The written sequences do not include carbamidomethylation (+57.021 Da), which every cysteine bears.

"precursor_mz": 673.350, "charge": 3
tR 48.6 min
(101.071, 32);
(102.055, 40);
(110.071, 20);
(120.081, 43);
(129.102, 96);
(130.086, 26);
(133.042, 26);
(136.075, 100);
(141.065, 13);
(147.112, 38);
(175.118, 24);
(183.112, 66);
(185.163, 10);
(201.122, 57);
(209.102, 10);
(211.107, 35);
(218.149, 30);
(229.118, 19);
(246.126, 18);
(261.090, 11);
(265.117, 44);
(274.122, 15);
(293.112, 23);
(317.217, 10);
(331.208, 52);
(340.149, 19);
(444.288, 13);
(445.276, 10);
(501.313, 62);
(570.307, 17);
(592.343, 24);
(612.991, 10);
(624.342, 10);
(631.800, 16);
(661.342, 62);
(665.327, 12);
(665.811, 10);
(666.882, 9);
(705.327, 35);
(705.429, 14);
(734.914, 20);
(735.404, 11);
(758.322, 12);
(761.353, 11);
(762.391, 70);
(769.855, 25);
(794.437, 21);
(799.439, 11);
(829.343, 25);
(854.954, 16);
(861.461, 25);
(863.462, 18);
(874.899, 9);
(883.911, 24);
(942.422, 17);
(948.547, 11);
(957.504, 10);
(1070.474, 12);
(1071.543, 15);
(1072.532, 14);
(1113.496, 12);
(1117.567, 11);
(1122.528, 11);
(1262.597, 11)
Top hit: YEQEHAAIQDKLFQVAK
Reliability: 0.99
Other possibilities: none
Protein: MICOS complex subunit MIC25 (CHCHD6, Q9BRQ6)
Position in protein: 90-106
Neutral mass: 2017.028 Da
Order taken from the database: Y1-E2, H5-A7, D10-K11
Ion assignments: {"Q immonium": 101.071, "E immonium": 102.055, "H immonium": 110.071, "F immonium": 120.081, "y1-H2O": 129.102, "y1-NH3": 130.086, "Y immonium": 136.075, "y1": 147.112, "y2-NH3": 201.122, "y2": 218.149, "a2": 265.117, "b2": 293.112, "y3": 317.217, "y4": 445.276, "y5": 592.343, "y6": 705.429, "y13++": 734.914, "y14++": 799.439, "b7": 829.343, "y15-NH3++": 854.954, "y15++": 863.462, "b8": 942.422, "y8": 948.547}

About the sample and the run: The sample was sourced from Homo sapiens. Sample details: material: ejaculated spermatozoa. The protease used was trypsin. Fragmentation type: HCD.